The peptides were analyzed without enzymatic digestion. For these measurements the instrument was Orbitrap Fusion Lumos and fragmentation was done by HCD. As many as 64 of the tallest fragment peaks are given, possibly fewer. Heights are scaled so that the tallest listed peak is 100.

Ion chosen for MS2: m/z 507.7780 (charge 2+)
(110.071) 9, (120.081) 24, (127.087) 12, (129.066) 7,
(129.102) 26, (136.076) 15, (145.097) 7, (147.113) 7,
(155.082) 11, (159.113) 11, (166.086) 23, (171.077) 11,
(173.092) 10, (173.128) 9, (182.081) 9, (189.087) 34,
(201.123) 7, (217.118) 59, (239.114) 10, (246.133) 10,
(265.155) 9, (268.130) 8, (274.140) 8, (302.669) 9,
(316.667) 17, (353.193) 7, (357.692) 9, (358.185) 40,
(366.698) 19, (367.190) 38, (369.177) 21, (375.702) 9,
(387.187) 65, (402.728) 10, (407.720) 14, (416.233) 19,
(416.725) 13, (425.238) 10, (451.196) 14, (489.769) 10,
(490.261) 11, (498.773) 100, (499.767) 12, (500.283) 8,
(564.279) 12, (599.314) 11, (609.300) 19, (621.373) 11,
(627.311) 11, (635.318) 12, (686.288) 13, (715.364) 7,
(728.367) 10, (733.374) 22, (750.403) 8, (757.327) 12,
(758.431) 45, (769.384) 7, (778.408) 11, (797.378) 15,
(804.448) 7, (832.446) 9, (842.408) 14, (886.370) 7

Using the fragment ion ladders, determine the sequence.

The precursor m/z of 507.7780 at charge 2+ translates to a neutral mass of 1013.541 Da.

Reading from the C-terminal end, the y series starts at water plus a proton (19.018):
y1 166.086: +147.068 = F
y2 265.155: +99.069 = V
y(n) 621.373: +356.218 = residues not identified by this step
y(n) 758.431: +137.058 = H
Subtracting the last y ion from MH+: 256.12 = perhaps Q + Q

That gives [256.12 Da]H[356.218 Da]VF; these steps do not settle the rest.

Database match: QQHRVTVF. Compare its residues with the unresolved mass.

QQ accounts for the 256.12 gap (calc. 256.117).
RVT accounts for the 356.218 gap (calc. 356.217).
Calculated mass 1013.541 Da; observed 1013.541 Da.

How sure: fairly high, 95%
Fragment assignments: 166.086 -> y1+, 265.155 -> y2+, 621.373 -> y5+, 758.431 -> y6+, 750.403 -> b6+, 375.702 -> b6++, 425.238 -> b7++, 239.114 -> b2-H2O+, 316.667 -> b5-NH3++, 733.374 -> b6-NH3+, 366.698 -> b6-H2O++, 367.190 -> b6-NH3++, 832.446 -> b7-NH3+, 416.233 -> b7-H2O++, 416.725 -> b7-NH3++, 498.773 -> precursor-H2O++, 110.071 -> immonium H, 120.081 -> immonium F